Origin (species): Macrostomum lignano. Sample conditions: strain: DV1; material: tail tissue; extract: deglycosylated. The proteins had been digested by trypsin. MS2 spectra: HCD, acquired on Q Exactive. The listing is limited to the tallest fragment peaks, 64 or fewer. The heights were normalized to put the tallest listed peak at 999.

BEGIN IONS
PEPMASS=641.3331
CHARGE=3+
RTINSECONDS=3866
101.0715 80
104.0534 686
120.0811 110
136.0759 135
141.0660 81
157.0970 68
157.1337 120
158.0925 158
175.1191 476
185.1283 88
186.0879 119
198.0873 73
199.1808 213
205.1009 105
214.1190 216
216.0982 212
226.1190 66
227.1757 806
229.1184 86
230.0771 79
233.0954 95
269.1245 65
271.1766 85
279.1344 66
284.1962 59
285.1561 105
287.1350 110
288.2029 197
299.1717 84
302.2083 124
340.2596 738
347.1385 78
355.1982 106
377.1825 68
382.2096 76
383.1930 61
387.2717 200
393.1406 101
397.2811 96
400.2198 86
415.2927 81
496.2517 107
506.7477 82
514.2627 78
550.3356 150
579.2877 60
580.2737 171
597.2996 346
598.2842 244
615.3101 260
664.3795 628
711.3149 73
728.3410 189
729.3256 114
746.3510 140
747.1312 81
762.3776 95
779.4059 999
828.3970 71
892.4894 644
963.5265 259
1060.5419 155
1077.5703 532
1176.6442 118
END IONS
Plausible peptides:
  QSALNTMVNALDNYVIR (prob. 99%)
Mods: none; Elemental formula: C82H136N24O27S; Monoisotopic mass: 1920.9727 Da; Mass error: +2.5 ppm; Share of listed intensity explained: 75%; Stretches of unproven order: Q1-S2
Labelled peaks: 101.0715: a(1)+; 104.0534: immonium M; 136.0759: immonium Y; 157.1337: internal AL-CO; 158.0925: y(1)-NH3+; 175.1191: y(1)+; 185.1283: internal AL; 186.0879: internal NA; 198.0873: b(2)-H2O+; 205.1009: internal TM-CO; 214.1190: internal VN; 216.0982: b(2)+; 229.1184: internal LD; 230.0771: internal DN; 233.0954: internal TM; 269.1245: b(3)-H2O+; 271.1766: y(2)-NH3+; 285.1561: internal VNA; 287.1350: b(3)+; 288.2029: y(2)+; 299.1717: internal ALN; 347.1385: internal NTM; 377.1825: internal NYV; 382.2096: b(4)-H2O+; 383.1930: b(4)-NH3+; 387.2717: y(3)+; 393.1406: internal DNY; 400.2198: b(4)+; 496.2517: b(5)-H2O+; 514.2627: b(5)+; 550.3356: y(4)+; 597.2996: b(6)-H2O+; 598.2842: b(6)-NH3+; 615.3101: b(6)+; 664.3795: y(5)+; 728.3410: b(7)-H2O+; 729.3256: b(7)-NH3+; 746.3510: b(7)+; 762.3776: y(6)-NH3+; 779.4059: y(6)+; 828.3970: b(8)-NH3+; 892.4894: y(7)+; 963.5265: y(8)+; 1060.5419: y(9)-NH3+; 1077.5703: y(9)+; 1176.6442: y(10)+